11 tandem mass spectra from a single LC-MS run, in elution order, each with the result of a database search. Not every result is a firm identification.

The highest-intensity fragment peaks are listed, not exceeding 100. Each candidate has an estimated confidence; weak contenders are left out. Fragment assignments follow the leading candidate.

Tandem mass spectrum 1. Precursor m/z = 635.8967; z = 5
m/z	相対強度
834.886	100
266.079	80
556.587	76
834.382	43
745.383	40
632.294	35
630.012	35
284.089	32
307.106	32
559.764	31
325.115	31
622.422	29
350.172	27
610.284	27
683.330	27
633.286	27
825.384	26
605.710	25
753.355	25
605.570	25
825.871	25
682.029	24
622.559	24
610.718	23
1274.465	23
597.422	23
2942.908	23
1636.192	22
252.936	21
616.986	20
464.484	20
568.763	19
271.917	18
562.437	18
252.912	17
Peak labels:
  350.17 y(5)²⁺
  559.76 y(9)²⁺
  834.38 y(15)²⁺
  556.59 y(15)³⁺
  568.76 b(10)²⁺
  753.36 b(13)²⁺ +QQL
  825.38 b(23)³⁺
  825.87 y(15)-NH3²⁺
  834.89 y(15)²⁺ 13C
Proposed peptides: {"SSPQRHEEGQQQLPGGNHSPGQHHMQQR isolated at M+3": 0.40, "SSPQRHEEGQQQLPGGN[Deamidated]HSPGQHHMQQR isolated at M+2": 0.10, "other": 0.50}
Precursor neutral mass: 3174.447 Da (M+3 peak)

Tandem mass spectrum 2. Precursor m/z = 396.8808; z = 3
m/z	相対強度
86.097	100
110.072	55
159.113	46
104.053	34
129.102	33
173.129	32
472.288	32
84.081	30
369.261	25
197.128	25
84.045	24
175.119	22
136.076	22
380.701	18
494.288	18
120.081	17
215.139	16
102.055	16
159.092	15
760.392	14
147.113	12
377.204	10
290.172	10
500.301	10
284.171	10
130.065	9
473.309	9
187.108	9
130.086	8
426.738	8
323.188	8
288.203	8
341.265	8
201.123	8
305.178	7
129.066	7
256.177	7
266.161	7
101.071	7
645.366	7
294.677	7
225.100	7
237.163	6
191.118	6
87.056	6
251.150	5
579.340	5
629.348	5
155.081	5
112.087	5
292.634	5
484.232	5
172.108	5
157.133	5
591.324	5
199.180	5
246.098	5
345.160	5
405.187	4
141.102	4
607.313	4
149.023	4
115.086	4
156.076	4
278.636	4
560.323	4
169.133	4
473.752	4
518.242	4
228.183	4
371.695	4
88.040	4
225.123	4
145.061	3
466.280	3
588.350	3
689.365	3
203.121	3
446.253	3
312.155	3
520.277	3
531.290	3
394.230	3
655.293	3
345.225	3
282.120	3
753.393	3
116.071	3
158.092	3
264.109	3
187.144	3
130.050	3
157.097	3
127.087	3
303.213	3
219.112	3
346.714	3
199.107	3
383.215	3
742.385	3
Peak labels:
  175.12 y(1) +R
  288.20 y(2) +I
  237.16 y(4)²⁺ +GK
  588.35 y(5) +N[Deamidated]
  294.68 y(5)²⁺
  645.37 y(6) +G
  323.19 y(6)²⁺
  760.39 y(7) +D
  380.70 y(7)²⁺
  473.75 y(9)²⁺ +SV
  158.09 y(1)-NH3
  742.39 y(7)-H2O
  371.70 y(7)-H2O²⁺
  225.12 b(2)-H2O
  312.16 b(3)-H2O
  102.06 a(1)
  215.14 a(2)
  84.05 E-H2O immonium
  84.08 K-NH3 immonium
  86.10 L/I immonium
  88.04 D immonium
  112.09 R-NH3 immonium
Proposed peptides: {"EISVDGN[Deamidated]GKIR": 0.85, "other": 0.15}
Mods: deamidation on N7
Mass error: +5.0 ppm
Matched intensity: 31%
Precursor neutral mass: 1187.621 Da

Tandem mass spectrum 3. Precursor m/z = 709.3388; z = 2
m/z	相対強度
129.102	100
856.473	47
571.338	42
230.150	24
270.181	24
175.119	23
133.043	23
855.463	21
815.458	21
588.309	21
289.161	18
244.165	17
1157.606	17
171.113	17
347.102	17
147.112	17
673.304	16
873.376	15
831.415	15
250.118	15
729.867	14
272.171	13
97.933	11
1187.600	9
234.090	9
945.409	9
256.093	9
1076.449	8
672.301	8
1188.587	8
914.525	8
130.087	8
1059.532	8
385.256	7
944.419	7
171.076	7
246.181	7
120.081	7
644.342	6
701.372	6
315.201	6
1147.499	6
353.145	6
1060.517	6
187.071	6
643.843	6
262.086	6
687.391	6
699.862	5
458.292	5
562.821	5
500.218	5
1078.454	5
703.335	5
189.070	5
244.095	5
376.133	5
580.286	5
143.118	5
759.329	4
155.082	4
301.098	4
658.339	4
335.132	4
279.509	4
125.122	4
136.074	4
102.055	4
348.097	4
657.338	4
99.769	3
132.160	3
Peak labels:
  175.12 y(1) +R
  289.16 y(2) +N
  672.30 y(6)
  759.33 y(7) +S
  873.38 y(8) +N
  944.42 y(9) +A
  171.11 b(2) +GL
  270.18 b(3) +V
  657.34 b(7)
  500.22 y(4)-H2O
  143.12 a(2)
  658.34 b(7) 13C
  673.30 y(6) 13C
Proposed peptides: {"GLVAMANSGPNDNR isolated at M+2": 0.99}
Mods: none
Matched intensity: 18%
Precursor neutral mass: 1416.663 Da (M+2 peak)

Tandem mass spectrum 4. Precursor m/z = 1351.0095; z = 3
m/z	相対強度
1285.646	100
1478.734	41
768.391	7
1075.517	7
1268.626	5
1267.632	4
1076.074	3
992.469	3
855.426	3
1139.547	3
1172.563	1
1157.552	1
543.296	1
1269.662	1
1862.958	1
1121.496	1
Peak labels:
  768.39 y(6)
  855.43 y(7) +S
  1075.52 y(9) +GY
  1172.56 y(10) +P
  1285.65 y(11) +L
  1267.63 y(11)-H2O
  1268.63 y(11)-NH3
Proposed peptides: {"DFPINITFN[Deamidated]YQTRQLIIEASPM[Oxidation]RLPGYSPETFFK": 0.20, "DFPIN[Deamidated]ITFNYQTRQLIIEASPM[Oxidation]RLPGYSPETFFK": 0.20, "DFPINITFNYQTRQ[Deamidated]LIIEASPM[Oxidation]RLPGYSPETFFK": 0.05, "DFPINITFNYQTRQLIIEASPM[Oxidation]RLPGYSPETFFK isolated at M+1": 0.05, "other": 0.50}
Precursor neutral mass: 4050.007 Da

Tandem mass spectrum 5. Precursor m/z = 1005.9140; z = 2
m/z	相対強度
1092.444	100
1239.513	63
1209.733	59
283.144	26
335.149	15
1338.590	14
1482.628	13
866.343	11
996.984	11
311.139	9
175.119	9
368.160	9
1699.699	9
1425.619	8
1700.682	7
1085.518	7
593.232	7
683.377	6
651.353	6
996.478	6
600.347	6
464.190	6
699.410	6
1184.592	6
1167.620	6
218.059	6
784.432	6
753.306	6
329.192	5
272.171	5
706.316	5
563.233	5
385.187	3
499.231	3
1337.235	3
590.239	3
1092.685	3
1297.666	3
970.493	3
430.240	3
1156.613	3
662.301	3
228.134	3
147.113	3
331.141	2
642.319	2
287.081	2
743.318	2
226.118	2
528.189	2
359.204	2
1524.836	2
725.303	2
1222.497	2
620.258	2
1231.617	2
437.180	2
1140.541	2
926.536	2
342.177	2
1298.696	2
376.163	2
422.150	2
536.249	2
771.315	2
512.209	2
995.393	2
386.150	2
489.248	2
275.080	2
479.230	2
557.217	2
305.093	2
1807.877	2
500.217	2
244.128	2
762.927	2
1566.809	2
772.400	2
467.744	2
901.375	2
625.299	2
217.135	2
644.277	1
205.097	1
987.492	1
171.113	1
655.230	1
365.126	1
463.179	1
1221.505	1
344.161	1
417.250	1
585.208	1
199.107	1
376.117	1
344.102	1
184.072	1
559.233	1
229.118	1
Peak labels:
  175.12 y(1) +R
  335.15 y(2) +C[Carbamidomethyl]
  464.19 y(3) +E
  593.23 y(4) +E
  706.32 y(5) +L
  866.34 y(6) +C[Carbamidomethyl]
  995.39 y(7) +E
  1092.44 y(8) +P
  1239.51 y(9) +F
  620.26 y(9)²⁺
  1338.59 y(10) +V
  1425.62 y(11) +S
  1482.63 y(12) +G
  1699.70 y(14) +GC[Carbamidomethyl]
  311.14 b(2) +YF
  368.16 b(3) +G
  528.19 b(4) +C[Carbamidomethyl]
  585.21 b(5) +G
  771.32 b(7) +SV
  1221.51 y(9)-H2O
  1222.50 y(9)-NH3
  753.31 b(7)-H2O
  283.14 a(2)
  557.22 a(5)
  743.32 a(7)
  205.10 internal FG
  218.06 internal GC[Carbamidomethyl]
  226.12 internal GSV-H2O
  244.13 internal GSV
  275.08 internal GC[Carbamidomethyl]G
  287.08 internal C[Carbamidomethyl]GS-H2O
  305.09 internal C[Carbamidomethyl]GS
  365.13 internal FGC[Carbamidomethyl]
  422.15 internal FGC[Carbamidomethyl]G
  500.22 internal PEC[Carbamidomethyl]L
Proposed peptides: {"YFGC[Carbamidomethyl]GSVFPEC[Carbamidomethyl]LEEC[Carbamidomethyl]R isolated at M+1": 0.99}
Mods: carbamidomethylation on C4, carbamidomethylation on C11 and carbamidomethylation on C15
Matched intensity: 59%
Precursor neutral mass: 2009.813 Da (M+1 peak)

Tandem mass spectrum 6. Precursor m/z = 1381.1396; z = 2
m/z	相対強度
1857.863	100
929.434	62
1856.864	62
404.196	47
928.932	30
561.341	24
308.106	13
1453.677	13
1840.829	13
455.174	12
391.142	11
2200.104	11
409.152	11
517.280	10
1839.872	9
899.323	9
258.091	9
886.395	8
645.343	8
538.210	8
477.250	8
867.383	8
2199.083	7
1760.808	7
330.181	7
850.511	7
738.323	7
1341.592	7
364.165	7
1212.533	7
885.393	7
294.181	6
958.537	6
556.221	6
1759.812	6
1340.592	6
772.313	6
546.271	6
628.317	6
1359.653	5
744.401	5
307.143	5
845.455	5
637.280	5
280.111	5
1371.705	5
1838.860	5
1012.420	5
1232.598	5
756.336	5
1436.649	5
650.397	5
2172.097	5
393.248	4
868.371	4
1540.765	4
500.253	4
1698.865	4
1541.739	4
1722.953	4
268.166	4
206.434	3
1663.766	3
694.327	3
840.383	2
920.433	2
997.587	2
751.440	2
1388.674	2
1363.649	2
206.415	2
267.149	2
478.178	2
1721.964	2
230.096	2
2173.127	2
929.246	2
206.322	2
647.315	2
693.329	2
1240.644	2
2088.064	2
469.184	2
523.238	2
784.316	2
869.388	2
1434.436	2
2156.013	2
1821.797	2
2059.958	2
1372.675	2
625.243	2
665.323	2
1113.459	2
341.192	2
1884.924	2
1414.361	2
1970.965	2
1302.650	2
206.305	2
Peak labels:
  307.14 y(2) +C[Carbamidomethyl]K
  404.20 y(3) +P
  517.28 y(4) +L
  645.34 y(5) +Q
  744.40 y(6) +V
  845.46 y(7) +T
  958.54 y(8) +L
  1388.67 y(12)
  1759.81 y(15) +PC[Carbamidomethyl]N
  1856.86 y(16) +P
  928.93 y(16)²⁺
  455.17 b(3) +FFC[Carbamidomethyl]
  500.25 y(4)-NH3
  628.32 y(5)-NH3
  1838.86 y(16)-H2O
  772.31 b(6)-H2O
  885.39 b(7)-H2O
  267.15 a(2)
  391.14 internal C[Carbamidomethyl]FT-H2O
  409.15 internal C[Carbamidomethyl]FT
  469.18 internal PPC[Carbamidomethyl]N
  556.22 internal FC[Carbamidomethyl]FT
  886.40 b(7)-H2O 13C
  929.43 y(16)²⁺ 13C
  1760.81 y(15) 13C
  1839.87 y(16)-H2O 13C
  1857.86 y(16) 13C
Proposed peptides: {"FFC[Carbamidomethyl]FTSLPPC[Carbamidomethyl]NSNNDLTVQLPC[Carbamidomethyl]K isolated at M+2": 0.95}
Mods: carbamidomethylation on C3, carbamidomethylation on C10 and carbamidomethylation on C22
Matched intensity: 57%
Precursor neutral mass: 2760.265 Da (M+2 peak)

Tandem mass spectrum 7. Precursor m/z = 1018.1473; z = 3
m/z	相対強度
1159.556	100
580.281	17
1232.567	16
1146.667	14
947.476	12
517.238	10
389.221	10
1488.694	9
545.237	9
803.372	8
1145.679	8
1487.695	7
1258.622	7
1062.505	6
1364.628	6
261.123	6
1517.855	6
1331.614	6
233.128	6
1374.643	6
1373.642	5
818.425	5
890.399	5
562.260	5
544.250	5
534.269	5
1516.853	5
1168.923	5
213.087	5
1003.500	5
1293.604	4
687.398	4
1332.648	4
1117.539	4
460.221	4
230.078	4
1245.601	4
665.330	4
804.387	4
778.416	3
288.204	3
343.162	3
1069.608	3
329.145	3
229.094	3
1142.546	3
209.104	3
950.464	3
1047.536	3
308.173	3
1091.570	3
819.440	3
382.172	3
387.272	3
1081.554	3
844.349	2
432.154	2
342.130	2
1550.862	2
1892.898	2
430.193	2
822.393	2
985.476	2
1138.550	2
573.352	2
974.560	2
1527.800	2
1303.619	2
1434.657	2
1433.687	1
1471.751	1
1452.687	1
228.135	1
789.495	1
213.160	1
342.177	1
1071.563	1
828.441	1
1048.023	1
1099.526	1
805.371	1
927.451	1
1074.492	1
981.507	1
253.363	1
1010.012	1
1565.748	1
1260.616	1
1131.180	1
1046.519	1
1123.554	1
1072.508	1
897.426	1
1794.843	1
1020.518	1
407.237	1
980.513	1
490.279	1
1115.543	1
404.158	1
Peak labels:
  288.20 y(2) +IR
  387.27 y(3) +V
  573.35 y(4) +W
  687.40 y(5) +N
  818.43 y(6) +M
  947.48 y(7) +E
  1062.51 y(8) +D
  1159.56 y(9) +P
  580.28 y(9)²⁺
  1258.62 y(10) +V
  1373.64 y(11) +D
  1487.70 y(12) +N
  1115.54 y(19)²⁺
  1245.60 y(21)²⁺ +PY
  562.26 b(6)
  822.39 b(8) +PY
  950.46 b(9) +K
  1047.54 b(10) +P
  1293.60 b(12) +DM
  1364.63 b(13) +A
  897.43 b(17)²⁺
  1892.90 b(18) +V
  1142.55 y(9)-NH3
  1488.69 y(26)-H2O²⁺
  432.15 b(5)-NH3
  544.25 b(6)-H2O
  545.24 b(6)-NH3
  1434.66 b(14)-NH3
  534.27 a(6)
  213.09 internal PD
  213.16 internal VI
  228.14 internal IN
  229.09 internal NGG
  230.08 internal ND
  233.13 internal PY-CO
  261.12 internal PY
  329.15 internal NDV
  342.13 internal PDE
  342.18 internal NGGL
  343.16 internal IND
  389.22 internal PYK
  430.19 internal SIND
  1374.64 y(11) 13C
Proposed peptides: {"GYNGGLPYKPDMASINDVPDEMNWVIR isolated at M+1": 0.99}
Mods: none
Matched intensity: 63%
Precursor neutral mass: 3051.420 Da (M+1 peak)

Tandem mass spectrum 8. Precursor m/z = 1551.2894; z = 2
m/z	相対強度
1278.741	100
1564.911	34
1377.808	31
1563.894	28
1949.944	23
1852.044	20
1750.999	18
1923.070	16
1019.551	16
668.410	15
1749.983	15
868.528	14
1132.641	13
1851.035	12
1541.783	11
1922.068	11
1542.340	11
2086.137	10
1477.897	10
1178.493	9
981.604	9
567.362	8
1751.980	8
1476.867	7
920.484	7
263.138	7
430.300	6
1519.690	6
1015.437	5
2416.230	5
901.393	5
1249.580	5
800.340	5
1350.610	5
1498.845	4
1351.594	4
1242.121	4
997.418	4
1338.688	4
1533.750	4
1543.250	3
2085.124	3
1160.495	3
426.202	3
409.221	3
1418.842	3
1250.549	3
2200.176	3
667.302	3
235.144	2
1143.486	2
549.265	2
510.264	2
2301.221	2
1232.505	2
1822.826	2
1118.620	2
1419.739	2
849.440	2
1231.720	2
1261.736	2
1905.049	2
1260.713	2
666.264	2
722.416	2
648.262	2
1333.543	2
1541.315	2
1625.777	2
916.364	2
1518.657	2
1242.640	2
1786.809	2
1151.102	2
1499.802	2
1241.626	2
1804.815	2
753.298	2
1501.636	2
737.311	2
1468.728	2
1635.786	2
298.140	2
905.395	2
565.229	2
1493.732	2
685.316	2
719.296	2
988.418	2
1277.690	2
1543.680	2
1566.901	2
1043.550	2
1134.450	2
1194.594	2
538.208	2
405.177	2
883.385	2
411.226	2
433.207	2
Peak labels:
  430.30 y(4)
  567.36 y(5) +H
  668.41 y(6) +T
  868.53 y(8) +SI
  981.60 y(9) +I
  1278.74 y(12) +PAE
  1377.81 y(13) +V
  1476.87 y(14) +V
  1563.89 y(15) +S
  1749.98 y(16) +W
  1851.04 y(17) +T
  1922.07 y(18) +A
  2085.12 y(19) +Y
  263.14 b(2) +VY
  426.20 b(3) +Y
  685.32 b(6) +STA
  800.34 b(7) +D
  901.39 b(8) +T
  1015.44 b(9) +N
  1178.49 b(10) +Y
  1260.71 y(12)-H2O
  1905.05 y(18)-NH3
  667.30 b(6)-H2O
  883.39 b(8)-H2O
  997.42 b(9)-H2O
  1160.50 b(10)-H2O
  1232.51 b(11)-NH3
  1333.54 b(12)-NH3
  1518.66 b(13)-H2O
  1804.82 b(16)-NH3
  1468.73 b(27)-NH3²⁺
  235.14 a(2)
  1541.78 precursor-NH3²⁺
  298.14 internal PAE
  409.22 internal THAV
  411.23 internal PAEI
  1751.00 y(16) 13C
  1852.04 y(17) 13C
  1923.07 y(18) 13C
  2086.14 y(19) 13C
Proposed peptides: {"VYYSTADTNYATWSVVPAEISITHAVIK isolated at M+2": 0.98}
Mods: none
Matched intensity: 62%
Precursor neutral mass: 3100.564 Da (M+2 peak)

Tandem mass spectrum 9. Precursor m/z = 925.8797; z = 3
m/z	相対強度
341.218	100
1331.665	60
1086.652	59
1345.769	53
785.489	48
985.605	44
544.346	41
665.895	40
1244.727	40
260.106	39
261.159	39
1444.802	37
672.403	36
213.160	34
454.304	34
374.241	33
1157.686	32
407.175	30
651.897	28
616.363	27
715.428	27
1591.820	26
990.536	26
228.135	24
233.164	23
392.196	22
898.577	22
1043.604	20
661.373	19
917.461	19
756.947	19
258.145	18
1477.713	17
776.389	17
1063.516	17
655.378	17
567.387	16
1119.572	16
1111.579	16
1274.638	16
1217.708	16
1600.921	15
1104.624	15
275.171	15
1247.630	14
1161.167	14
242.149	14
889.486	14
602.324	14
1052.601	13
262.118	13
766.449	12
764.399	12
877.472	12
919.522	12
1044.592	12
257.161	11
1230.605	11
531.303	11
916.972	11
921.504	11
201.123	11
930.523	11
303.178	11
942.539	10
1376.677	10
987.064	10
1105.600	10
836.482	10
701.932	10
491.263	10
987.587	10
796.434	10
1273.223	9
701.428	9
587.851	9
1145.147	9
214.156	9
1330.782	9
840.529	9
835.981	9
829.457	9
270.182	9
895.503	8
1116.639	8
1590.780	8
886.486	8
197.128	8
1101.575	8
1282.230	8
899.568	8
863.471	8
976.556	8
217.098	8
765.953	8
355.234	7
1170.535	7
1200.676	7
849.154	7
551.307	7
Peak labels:
  275.17 y(2) +QK
  374.24 y(3) +V
  544.35 y(5) +GL
  672.40 y(6) +Q
  785.49 y(7) +I
  898.58 y(8) +L
  985.61 y(9) +S
  1086.65 y(10) +T
  1157.69 y(11) +A
  1244.73 y(12) +S
  1345.77 y(13) +T
  1600.92 y(16) +GVV
  1104.62 y(21)²⁺
  1161.17 y(22)²⁺ +L
  1217.71 y(23)²⁺ +L
  213.16 b(2) +IV
  341.22 b(3) +Q
  454.30 b(4) +L
  567.39 b(5) +L
  531.30 b(9)²⁺
  587.85 b(10)²⁺ +L
  616.36 b(11)²⁺ +G
  1330.78 b(12) +V
  665.90 b(12)²⁺
  715.43 b(13)²⁺ +V
  765.95 b(14)²⁺ +T
  895.50 b(17)²⁺ +SAT
  257.16 y(2)-H2O
  258.15 y(2)-NH3
  655.38 y(6)-NH3
  1273.22 y(24)-NH3²⁺
  1043.60 b(9)-H2O
  1044.59 b(9)-NH3
  756.95 b(14)-H2O²⁺
  835.98 b(16)-H2O²⁺
  836.48 b(16)-NH3²⁺
  930.52 b(18)-NH3²⁺
  987.06 b(19)-NH3²⁺
  201.12 internal VT
  214.16 internal QL-CO
  228.14 internal VQ
  242.15 internal QL
  270.18 internal LGV
  355.23 internal QLL
  766.45 b(14)²⁺ 13C
Proposed peptides: {"IVQLLNDKHLGVVTSATSLIQGLVQK isolated at M+1": 0.99}
Mods: none
Matched intensity: 56%
Precursor neutral mass: 2774.617 Da (M+1 peak)

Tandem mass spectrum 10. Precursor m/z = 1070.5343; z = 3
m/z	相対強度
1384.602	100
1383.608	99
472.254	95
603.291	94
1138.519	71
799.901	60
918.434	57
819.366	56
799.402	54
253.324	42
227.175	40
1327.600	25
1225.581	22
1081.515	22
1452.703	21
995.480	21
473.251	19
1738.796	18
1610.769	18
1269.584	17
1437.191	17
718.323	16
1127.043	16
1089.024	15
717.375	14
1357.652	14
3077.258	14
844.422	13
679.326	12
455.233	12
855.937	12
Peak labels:
  472.25 y(4)
  603.29 y(5) +M
  718.32 y(6) +D
  819.37 y(7) +T
  918.43 y(8) +V
  1081.52 y(9) +Y
  1138.52 y(10) +G
  1269.58 y(11) +M
  1383.61 y(13) +GG
  799.40 b(16)²⁺
  855.94 b(17)²⁺ +I
  455.23 y(4)-NH3
  844.42 b(9)-H2O
  1452.70 b(15)-NH3
  227.18 internal IL
  799.90 b(16)²⁺ 13C
  1384.60 y(13) 13C
Proposed peptides: {"LAASEAATFAAHQSIQILGGMGYVTDMPAER isolated at M+3": 0.85, "other": 0.15}
Mods: none
Matched intensity: 76%
Precursor neutral mass: 3208.581 Da (M+3 peak)

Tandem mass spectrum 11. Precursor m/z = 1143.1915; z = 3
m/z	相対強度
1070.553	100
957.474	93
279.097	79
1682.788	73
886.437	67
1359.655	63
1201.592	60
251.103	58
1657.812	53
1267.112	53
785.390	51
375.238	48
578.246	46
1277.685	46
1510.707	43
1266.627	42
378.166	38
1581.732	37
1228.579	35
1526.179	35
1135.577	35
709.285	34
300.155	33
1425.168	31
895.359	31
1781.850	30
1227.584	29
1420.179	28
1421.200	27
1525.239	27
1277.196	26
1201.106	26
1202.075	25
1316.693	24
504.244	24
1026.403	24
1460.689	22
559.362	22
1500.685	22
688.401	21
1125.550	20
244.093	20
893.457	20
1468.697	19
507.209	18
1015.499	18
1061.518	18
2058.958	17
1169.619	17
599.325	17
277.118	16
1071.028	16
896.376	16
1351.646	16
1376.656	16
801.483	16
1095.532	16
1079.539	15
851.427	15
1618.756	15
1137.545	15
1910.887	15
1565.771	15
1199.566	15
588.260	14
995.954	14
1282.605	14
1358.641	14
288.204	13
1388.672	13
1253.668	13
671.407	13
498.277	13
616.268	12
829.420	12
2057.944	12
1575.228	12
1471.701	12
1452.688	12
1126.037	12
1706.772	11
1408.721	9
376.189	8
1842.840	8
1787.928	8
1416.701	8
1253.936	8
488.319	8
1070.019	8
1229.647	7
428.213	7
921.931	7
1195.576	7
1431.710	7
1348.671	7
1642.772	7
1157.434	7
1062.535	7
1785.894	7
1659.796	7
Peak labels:
  498.28 y(4)
  599.33 y(5) +T
  785.39 y(7) +GE
  886.44 y(8) +T
  957.47 y(9) +A
  1070.55 y(10) +I
  1169.62 y(11) +V
  1316.69 y(12) +F
  1431.71 y(13) +D
  1657.81 y(15) +PE
  829.42 y(15)²⁺
  1785.89 y(16) +K
  893.46 y(16)²⁺
  1135.58 y(20)²⁺
  1201.11 y(21)²⁺ +M
  1266.63 y(22)²⁺ +M
  1359.66 y(23)²⁺ +W
  1425.17 y(24)²⁺ +M
  1460.69 y(25)²⁺ +A
  279.10 b(2) +DY
  378.17 b(3) +V
  507.21 b(4) +E
  578.25 b(5) +A
  709.29 b(6) +M
  895.36 b(7) +W
  1026.40 b(8) +M
  1157.43 b(9) +M
  1070.02 y(19)-H2O²⁺
  251.10 a(2)
  244.09 internal QD
  300.16 internal VEA
Proposed peptides: {"DYVEAMWMMLQQDKPEDFVIATGETHSVR isolated at M+1": 0.90}
Mods: none
Matched intensity: 45%
Precursor neutral mass: 3426.553 Da (M+1 peak)

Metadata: The sample under study is from Nematostella vectensis. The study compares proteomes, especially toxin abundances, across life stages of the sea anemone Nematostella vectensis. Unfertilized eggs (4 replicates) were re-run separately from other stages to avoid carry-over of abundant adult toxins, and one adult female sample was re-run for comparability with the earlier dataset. Cleaved with trypsin. How were the spectra acquired? On Q Exactive, using HCD.